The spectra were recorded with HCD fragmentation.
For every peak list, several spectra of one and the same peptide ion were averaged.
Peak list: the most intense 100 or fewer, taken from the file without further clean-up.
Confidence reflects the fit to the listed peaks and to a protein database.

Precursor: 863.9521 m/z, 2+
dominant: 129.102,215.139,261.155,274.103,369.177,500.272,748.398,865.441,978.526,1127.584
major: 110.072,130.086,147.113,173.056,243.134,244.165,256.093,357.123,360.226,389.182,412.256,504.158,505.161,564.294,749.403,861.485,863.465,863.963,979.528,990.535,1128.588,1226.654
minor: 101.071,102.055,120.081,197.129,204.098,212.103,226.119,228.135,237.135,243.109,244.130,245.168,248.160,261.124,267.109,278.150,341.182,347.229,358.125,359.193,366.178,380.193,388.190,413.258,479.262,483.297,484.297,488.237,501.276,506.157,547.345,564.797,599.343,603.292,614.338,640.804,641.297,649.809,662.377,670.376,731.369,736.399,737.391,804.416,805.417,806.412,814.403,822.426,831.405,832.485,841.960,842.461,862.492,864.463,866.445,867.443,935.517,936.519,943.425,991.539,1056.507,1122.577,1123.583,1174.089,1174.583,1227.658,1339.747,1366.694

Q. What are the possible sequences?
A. VHSGGADIGTGLDTVVTK (confidence 0.99)

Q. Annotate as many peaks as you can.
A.
147.113: y(1)
248.160: y(2)
347.229: y(3)
547.345: y(5)
662.377: y(6)
832.485: y(8)
990.535: y(10)
814.403: y(17)^2
237.135: b(2)
641.297: b(14)^2
129.102: y(1)-H2O
130.086: y(1)-NH3
805.417: y(17)-H2O^2
731.369: b(16)-H2O^2
863.963: precursor^2
110.072: imm(H)
864.463: precursor^2 M+1
991.539: y(10) M+1

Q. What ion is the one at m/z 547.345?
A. Identity of m/z 547.345: y(5) - the last 5 residues (TVVTK), charge 1+.

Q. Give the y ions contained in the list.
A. y1, y2, y3, y5, y6, y8, y10 and y17.